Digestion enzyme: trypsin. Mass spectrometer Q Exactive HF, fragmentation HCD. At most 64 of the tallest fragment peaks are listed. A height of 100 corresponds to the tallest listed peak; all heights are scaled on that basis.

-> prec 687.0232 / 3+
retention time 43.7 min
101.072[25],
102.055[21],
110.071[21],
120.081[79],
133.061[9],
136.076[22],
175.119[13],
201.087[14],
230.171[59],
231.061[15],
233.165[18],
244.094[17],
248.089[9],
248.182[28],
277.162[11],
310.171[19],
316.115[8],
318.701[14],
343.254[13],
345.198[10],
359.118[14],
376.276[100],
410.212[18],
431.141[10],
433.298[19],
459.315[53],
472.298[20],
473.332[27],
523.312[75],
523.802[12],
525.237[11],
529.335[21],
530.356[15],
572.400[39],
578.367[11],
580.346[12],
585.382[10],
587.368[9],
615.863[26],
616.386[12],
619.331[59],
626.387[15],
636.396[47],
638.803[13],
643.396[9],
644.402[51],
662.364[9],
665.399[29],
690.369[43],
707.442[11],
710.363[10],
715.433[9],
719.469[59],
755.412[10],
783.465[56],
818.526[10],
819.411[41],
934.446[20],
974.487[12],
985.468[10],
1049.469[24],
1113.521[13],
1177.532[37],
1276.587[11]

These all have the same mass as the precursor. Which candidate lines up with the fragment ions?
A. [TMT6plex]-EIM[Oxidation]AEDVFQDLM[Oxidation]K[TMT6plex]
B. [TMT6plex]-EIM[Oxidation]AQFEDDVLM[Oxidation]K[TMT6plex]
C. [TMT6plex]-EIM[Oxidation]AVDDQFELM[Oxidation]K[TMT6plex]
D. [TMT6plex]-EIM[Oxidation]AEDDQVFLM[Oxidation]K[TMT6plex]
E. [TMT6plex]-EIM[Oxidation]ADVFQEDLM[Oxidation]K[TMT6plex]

D, that is, [TMT6plex]-EIM[Oxidation]AEDDQVFLM[Oxidation]K[TMT6plex].

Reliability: 98%
Marked peaks:
376.28 → y_1
523.31 → y_2
636.40 → y_3
318.70 → y_3^2
783.47 → y_4
472.30 → b_2
619.33 → b_3
690.37 → b_4
819.41 → b_5
934.45 → b_6
1049.47 → b_7
1177.53 → b_8
1276.59 → b_9
459.32 → y_2-64
572.40 → y_3-64
719.47 → y_4-64
755.41 → b_5-64
985.47 → b_7-64
1113.52 → b_8-64
201.09 → int. AE
231.06 → int. DD
244.09 → int. DQ
316.12 → int. AED
359.12 → int. DDQ
431.14 → int. AEDD
101.07 → immonium Q
102.06 → immonium E
120.08 → immonium F
230.17 → cleaved tag